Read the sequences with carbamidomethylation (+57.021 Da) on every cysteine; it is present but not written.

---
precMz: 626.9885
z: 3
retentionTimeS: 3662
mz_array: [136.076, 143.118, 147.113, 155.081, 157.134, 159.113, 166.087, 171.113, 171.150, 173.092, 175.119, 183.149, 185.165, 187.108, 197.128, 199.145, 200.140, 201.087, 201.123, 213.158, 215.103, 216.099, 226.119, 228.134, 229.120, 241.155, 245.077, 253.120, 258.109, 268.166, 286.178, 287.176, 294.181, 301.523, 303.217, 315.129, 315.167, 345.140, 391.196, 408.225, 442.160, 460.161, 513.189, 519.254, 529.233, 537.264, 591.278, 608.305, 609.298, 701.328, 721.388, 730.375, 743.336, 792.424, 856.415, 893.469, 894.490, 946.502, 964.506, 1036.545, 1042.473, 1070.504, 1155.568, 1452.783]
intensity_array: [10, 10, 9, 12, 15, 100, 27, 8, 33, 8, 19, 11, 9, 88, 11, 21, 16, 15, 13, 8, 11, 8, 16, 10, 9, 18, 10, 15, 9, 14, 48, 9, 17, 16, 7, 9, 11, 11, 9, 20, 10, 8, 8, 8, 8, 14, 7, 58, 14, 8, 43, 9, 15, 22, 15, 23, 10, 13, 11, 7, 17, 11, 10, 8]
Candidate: SVVVSGAEDAATAIAENFK
Certainty: very strong
Other contenders: none close
Modifications: none | Elemental formula: C81H131N21O30 | Theoretical neutral mass: 1877.9371 Da | Backbone bonds with an ion: 11 of 18 | Precursor neutral mass: 1877.944 Da
Matched peaks:
- y1, 147.11
- y2, 294.18
- y3, 408.23
- y4, 537.26
- y5, 608.31
- y6, 721.39
- y7, 792.42
- y8, 893.47
- y9, 964.51
- b2, 187.11
- b3, 286.18
- y3-NH3, 391.20
- y4-H2O, 519.25
- y5-NH3, 591.28
- y9-H2O, 946.50
- b3-H2O, 268.17
- a2, 159.11
- int. AT-H2O, 155.08
- int. VV-CO, 171.15
- int. AT, 173.09
- int. VV, 199.15
- int. AE, 201.09
- int. SGA, 216.10
- int. ED, 245.08
- int. GAE, 258.11
- int. AEN, 315.13
- int. VSGA, 315.17
- int. SGAE, 345.14

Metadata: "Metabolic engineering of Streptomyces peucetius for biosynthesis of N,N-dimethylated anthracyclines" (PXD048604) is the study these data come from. The sample derives from Streptomyces peucetius subsp. caesius. For digestion, trypsin was used. Acquisition: HCD on Q Exactive HF.